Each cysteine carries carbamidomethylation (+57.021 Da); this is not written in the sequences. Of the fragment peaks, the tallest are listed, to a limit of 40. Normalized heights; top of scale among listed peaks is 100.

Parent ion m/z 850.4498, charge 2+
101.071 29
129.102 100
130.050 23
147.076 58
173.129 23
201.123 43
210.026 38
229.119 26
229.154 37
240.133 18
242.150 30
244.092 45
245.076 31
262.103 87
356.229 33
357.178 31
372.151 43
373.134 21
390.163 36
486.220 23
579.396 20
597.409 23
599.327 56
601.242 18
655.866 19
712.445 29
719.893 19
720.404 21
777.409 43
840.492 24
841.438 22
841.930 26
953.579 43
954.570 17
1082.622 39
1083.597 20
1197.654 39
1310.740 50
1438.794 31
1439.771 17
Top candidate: KQVKIDQIEDLQDQ [0.99]
Formula: C72H122N20O27 | Mass error: +3.7 ppm | Bonds covered: 10 of 13 | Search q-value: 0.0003 | Protein's organism: Homo sapiens | Order taken from the database: K1-V3, K4-I5
Peak labels:
101.071 29 imm(Q)
129.102 100 none
130.050 23 y1-NH3
147.076 58 y1
173.129 23 none
201.123 43 internal ID-CO
210.026 38 none
229.119 26 internal ID
229.154 37 none
240.133 18 b2-NH3
242.150 30 internal QI
244.092 45 y2-H2O
245.076 31 y2-NH3
262.103 87 y2
356.229 33 b3
357.178 31 internal IDQ
372.151 43 y3-H2O
373.134 21 y3-NH3
390.163 36 y3
486.220 23 y4-NH3
579.396 20 b5-H2O
597.409 23 b5
599.327 56 b10^2
601.242 18 y5-NH3
655.866 19 b11^2
712.445 29 b6
719.893 19 b12^2
720.404 21 none
777.409 43 b13^2
840.492 24 b7
841.438 22 prec-H2O^2
841.930 26 prec-NH3^2
953.579 43 b8
954.570 17 none
1082.622 39 b9
1083.597 20 none
1197.654 39 b10
1310.740 50 b11
1438.794 31 b12
1439.771 17 none

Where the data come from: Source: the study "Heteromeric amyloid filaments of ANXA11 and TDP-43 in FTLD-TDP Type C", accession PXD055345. The analysed material came from Homo sapiens. Sample conditions: material: prefrontal cortex, sarkosyl-insoluble filament extract; clinical group: FTLD-TDP type C; extract: sarkosyl-insoluble, chymotrypsin digest; fraction: 1. Enzymatic digestion was performed using chymotrypsin. The instrument in this experiment was Q Exactive Plus; ions were fragmented by HCD.